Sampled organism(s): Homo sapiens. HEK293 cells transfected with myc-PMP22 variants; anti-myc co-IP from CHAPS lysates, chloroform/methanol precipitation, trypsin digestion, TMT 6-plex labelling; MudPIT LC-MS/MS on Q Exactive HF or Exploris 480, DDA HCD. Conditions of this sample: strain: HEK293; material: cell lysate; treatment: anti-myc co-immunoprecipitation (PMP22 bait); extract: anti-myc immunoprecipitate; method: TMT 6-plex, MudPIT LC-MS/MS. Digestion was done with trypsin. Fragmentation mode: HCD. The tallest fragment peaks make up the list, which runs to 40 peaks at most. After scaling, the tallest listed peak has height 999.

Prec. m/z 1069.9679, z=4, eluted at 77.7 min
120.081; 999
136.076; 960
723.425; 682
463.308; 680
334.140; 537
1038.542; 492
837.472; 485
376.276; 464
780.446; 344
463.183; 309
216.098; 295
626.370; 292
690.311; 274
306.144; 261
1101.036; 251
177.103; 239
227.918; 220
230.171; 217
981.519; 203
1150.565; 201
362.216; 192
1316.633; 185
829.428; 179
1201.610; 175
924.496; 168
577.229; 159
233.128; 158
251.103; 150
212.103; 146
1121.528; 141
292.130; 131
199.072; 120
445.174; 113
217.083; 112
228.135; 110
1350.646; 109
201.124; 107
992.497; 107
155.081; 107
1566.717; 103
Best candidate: (+42.01)-SGFENLNTDFYQTSYSIDDQSQQSYDYGGSGGPYSK(+229.16) 0.90
Modified residues: acetylation on the N-terminus and a TMT 6/10/11-plex tag on K36
Chemical formula: C184[13C]4H263N44[15N]O70
Mass error: -1.9 ppm
Share of listed intensity explained: 86%
Bonds covered: 16 of 35
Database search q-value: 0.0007
Source protein: Protein YIPF5 (YIPF5, Q969M3)
Location: 2-37
Observed mass: 4275.842 Da
Peak labels: 376.276: y1; 463.308: y2; 626.370: y3; 723.425: y4; 362.216: y4^2+; 780.446: y5; 837.472: y6; 924.496: y7; 981.519: y8; 1038.542: y9; 1201.610: y10; 1316.633: y11; 1566.717: y13; 334.140: b3; 463.183: b4; 577.229: b5; 690.311: b6; 445.174: b4-H2O; 306.144: a3; 155.081: internal GP; 199.072: internal TD-H2O; 201.124: internal SI; 212.103: internal GGP; 216.098: internal NT; 217.083: internal TD; 228.135: internal NL; 251.103: internal SY; 292.130: internal YQ; 120.081: imm. F; 136.076: imm. Y; 230.171: tag ion